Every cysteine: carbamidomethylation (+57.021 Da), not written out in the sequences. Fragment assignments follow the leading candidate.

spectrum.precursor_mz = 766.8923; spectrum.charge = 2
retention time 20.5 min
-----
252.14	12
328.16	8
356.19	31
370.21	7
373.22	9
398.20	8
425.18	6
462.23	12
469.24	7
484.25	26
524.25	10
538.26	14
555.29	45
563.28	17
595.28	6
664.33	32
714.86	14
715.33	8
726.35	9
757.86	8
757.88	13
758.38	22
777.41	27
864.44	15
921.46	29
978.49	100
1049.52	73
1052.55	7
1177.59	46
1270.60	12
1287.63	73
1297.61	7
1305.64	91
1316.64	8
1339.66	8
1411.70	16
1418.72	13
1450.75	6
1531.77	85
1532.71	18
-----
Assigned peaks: no assignments
Assignment: no confident match
Observed mass: 1531.770 Da

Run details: Peptides were produced with trypsin as the protease. Acquisition was done on timsTOF Pro.